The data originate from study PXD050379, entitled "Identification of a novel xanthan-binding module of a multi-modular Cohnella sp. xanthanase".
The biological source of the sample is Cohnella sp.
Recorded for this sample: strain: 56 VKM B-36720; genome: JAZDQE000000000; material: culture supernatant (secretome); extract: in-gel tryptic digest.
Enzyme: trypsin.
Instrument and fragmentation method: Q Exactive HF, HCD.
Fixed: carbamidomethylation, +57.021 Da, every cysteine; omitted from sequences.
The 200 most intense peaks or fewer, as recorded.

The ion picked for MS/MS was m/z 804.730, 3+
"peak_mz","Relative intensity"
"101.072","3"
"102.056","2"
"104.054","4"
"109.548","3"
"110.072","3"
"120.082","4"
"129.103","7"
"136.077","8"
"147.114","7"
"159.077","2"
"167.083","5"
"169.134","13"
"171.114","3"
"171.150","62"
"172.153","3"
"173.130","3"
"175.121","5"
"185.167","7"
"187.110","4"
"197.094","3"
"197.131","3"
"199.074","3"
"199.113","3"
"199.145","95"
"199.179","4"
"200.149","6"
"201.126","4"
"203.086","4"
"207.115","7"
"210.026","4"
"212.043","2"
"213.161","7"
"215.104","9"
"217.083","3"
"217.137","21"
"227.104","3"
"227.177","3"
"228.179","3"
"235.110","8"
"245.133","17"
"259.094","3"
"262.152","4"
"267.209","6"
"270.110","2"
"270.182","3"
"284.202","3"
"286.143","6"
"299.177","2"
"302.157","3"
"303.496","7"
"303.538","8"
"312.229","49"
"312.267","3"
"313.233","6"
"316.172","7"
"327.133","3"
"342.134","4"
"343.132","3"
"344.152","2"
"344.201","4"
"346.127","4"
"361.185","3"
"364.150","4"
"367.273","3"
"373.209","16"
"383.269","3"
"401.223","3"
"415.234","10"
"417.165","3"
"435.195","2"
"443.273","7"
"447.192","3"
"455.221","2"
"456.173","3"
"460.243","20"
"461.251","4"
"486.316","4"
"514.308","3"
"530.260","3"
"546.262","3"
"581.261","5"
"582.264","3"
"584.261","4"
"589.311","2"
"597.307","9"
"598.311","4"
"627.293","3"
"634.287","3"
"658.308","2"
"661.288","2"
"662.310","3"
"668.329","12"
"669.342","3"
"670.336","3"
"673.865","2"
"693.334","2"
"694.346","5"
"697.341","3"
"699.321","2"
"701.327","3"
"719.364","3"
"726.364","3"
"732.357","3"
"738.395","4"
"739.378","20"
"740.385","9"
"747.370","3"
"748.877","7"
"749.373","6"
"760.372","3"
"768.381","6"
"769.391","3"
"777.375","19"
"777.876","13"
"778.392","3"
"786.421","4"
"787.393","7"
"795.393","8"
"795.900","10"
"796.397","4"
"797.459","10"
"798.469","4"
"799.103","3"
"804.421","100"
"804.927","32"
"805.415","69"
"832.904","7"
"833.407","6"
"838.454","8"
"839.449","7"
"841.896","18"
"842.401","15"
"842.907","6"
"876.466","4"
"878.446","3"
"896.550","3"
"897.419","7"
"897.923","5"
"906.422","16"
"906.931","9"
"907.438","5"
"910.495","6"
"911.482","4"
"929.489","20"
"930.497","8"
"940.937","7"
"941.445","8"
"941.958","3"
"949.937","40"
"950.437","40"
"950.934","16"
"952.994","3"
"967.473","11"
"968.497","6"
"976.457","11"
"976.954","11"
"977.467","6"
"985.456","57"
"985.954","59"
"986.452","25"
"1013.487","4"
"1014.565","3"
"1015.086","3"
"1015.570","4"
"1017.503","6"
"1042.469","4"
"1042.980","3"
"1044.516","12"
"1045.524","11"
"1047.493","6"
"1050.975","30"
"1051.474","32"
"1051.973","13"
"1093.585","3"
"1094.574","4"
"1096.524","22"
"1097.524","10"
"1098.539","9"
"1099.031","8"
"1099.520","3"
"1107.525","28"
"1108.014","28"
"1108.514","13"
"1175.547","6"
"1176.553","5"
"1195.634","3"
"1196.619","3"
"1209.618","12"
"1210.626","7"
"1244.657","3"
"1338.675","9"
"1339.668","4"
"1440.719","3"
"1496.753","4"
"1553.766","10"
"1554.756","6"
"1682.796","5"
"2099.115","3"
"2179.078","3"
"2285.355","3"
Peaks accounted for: 147.114 y1+ | 373.209 y3+ | 187.110 y3++ | 460.243 y4+ | 597.307 y5+ | 668.329 y6+ | 739.378 y7+ | 838.454 y8+ | 967.473 y9+ | 1096.524 y10+ | 1209.618 y11+ | 1338.675 y12+ | 1496.753 y14+ | 748.877 y14++ | 1553.766 y15+ | 777.375 y15++ | 1682.796 y16+ | 841.896 y16++ | 906.422 y17++ | 949.937 y18++ | 985.456 y19++ | 1050.975 y20++ | 1107.525 y21++ | 199.145 b2+ | 312.229 b3+ | 443.273 b4+ | 514.308 b5+ | 129.103 y1-H2O+ | 361.185 y7-H2O++ | 768.381 y15-H2O++ | 832.904 y16-H2O++ | 897.419 y17-H2O++ | 940.937 y18-H2O++ | 976.457 y19-H2O++ | 1042.469 y20-NH3++ | 171.150 a2+ | 486.316 a5+ | 159.077 AS internal | 171.114 VA internal | 185.167 VL-CO internal | 199.074 SE-H2O internal | 203.086 MA internal | 213.161 VL internal | 217.083 SE internal | 217.137 LM-CO internal | 227.104 PE internal | 245.133 LM internal | 259.094 EE internal | 316.172 LMA internal | 344.201 VLM internal | 346.127 SEE internal | 417.165 ASEE internal | 102.056 imm E | 104.054 imm M | 110.072 imm H | 172.153 a2+ iso1 | 200.149 b2+ iso1 | 313.233 b3+ iso1 | 461.251 y4+ iso1 | 598.311 y5+ iso1 | 740.385 y7+ iso1 | 749.373 y14++ iso1 | 777.876 y15++ iso1 | 833.407 y16-H2O++ iso1 | 842.401 y16++ iso1 | 842.907 y16++ iso2 | 897.923 y17-H2O++ iso1 | 906.931 y17++ iso1 | 907.438 y17++ iso2 | 941.445 y18-H2O++ iso1 | 950.437 y18++ iso1 | 950.934 y18++ iso2 | 976.954 y19-H2O++ iso1 | 985.954 y19++ iso1 | 986.452 y19++ iso2 | 1042.980 y20-NH3++ iso1 | 1051.474 y20++ iso1 | 1051.973 y20++ iso2 | 1097.524 y10+ iso1 | 1210.626 y11+ iso1 | 1339.668 y12+ iso1 | 1554.756 y15+ iso1
Best hit: VVLMASEEGGTEIEEVAAHSPEK
Match confidence: 99%
Formula: C102H166N26O39S
Calculated mass: 2411.1526 Da
Share of listed intensity explained: 59%
Cleavages seen: 19 of 22
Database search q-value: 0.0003
Observed mass: 2411.168 Da
Order not shown by the fragments: G10-T11, P21-E22